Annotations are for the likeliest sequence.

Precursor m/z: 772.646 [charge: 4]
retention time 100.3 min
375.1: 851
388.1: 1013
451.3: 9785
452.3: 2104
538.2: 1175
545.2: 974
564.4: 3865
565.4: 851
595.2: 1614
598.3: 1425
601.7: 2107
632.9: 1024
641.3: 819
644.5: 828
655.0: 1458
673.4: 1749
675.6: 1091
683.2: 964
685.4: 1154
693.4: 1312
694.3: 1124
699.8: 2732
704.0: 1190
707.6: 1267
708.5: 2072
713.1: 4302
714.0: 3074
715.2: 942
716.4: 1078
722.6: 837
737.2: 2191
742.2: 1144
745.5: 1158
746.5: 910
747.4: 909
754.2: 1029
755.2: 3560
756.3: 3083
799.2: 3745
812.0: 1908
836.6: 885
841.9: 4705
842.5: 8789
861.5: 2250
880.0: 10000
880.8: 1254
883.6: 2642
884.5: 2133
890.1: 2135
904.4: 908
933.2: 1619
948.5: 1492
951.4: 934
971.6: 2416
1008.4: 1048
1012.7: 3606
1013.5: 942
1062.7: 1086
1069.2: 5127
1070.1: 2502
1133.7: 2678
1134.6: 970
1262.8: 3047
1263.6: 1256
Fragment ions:
451.3,y1
564.4,y2
693.4,y3
951.4,y5
841.9,y11^2
971.6,y13^2
708.5,b3
704.0,b9^2
948.5,b13^2
1012.7,b14^2
1069.2,b15^2
1262.8,b18^2
565.4,y2 13C
Rank 1: (tmtpro)-FQQDDAHIFC(cam)TVEQIEEEIK(tmtpro)
Assignment confidence: very high
Modifications: a TMTpro tag on the N-terminus, carbamidomethylation on C10 and a TMTpro tag on K20; Formula: C124[13C]14H213N29[15N]4O44S; Monoisotopic mass: 3086.5516 Da; Share of listed intensity explained: 29%; From protein: Threonine--tRNA ligase 2, cytoplasmic (TARS3, A2RTX5); Protein's organism: Homo sapiens; Neutral mass: 3086.555 Da

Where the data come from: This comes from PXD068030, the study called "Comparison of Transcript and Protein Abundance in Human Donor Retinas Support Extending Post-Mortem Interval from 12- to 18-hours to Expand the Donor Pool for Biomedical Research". This sample is of Homo sapiens origin. Sample details: material: retina (macular punch inferior to fovea); mixed in multiplex: post-mortem interval 12 h and 18 h, 7 donors; fraction: high pH fraction 21% acetonitrile. Digest: trypsin. Spectra were recorded on Orbitrap Eclipse using CID fragmentation. The fragment scans are low resolution (about ±0.5 m/z).